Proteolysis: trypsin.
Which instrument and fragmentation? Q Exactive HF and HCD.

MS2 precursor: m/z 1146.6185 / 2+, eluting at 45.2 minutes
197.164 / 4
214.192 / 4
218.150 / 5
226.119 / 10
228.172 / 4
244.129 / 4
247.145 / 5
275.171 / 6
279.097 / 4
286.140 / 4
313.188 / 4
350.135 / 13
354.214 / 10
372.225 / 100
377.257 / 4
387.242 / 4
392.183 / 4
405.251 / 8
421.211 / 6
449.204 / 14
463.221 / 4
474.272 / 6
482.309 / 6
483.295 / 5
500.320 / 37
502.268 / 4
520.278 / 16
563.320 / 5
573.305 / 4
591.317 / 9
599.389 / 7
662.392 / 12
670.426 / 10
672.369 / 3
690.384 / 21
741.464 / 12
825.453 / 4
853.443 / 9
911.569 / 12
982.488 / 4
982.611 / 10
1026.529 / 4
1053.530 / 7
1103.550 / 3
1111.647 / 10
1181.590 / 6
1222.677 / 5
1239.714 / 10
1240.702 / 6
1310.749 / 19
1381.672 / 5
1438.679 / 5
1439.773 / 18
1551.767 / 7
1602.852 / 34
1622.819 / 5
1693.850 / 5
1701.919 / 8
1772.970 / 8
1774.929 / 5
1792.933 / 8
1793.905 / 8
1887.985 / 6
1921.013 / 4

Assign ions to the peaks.
218.150 is y(2), 275.171 is y(3), 372.225 is y(4), 500.320 is y(5), 599.389 is y(6), 670.426 is y(7), 741.464 is y(8), 911.569 is y(10), 982.611 is y(11), 1111.647 is y(12), 1239.714 is y(13), 1310.749 is y(14), 1439.773 is y(15), 1602.852 is y(16), 1701.919 is y(17), 1772.970 is y(18), 1887.985 is y(19), 405.251 is b(3), 520.278 is b(4), 591.317 is b(5), 690.384 is b(6), 853.443 is b(7), 982.488 is b(8), 1053.530 is b(9), 1181.590 is b(10), 1381.672 is b(12), 1438.679 is b(13), 1551.767 is b(14), 1622.819 is b(15), 1693.850 is b(16), 1792.933 is b(17), 1921.013 is b(18), 354.214 is y(4)-H2O, 483.295 is y(5)-NH3, 1222.677 is y(13)-NH3, 387.242 is b(3)-H2O, 502.268 is b(4)-H2O, 573.305 is b(5)-H2O, 672.369 is b(6)-H2O, 1774.929 is b(17)-H2O, 214.192 is a(2), 377.257 is a(3), 563.320 is a(5), 662.392 is a(6), 825.453 is a(7), 226.119 is PGA internal, 228.172 is VK internal, 279.097 is YD internal, 286.140 is DAV internal, 313.188 is AGIA internal, 350.135 is YDA internal, 392.183 is IYD internal, 449.204 is YDAV internal, 463.221 is IYDA internal

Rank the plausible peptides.
KIYDAVYEAQEAGIAAVKPGAK (0.99)

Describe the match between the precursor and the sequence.
The m/z should be 1146.6154 in theory, so the error is +2.7 ppm.

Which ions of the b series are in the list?
b3, b4, b5, b6, b7, b8, b9, b10, b12, b13, b14, b15, b16, b17 and b18.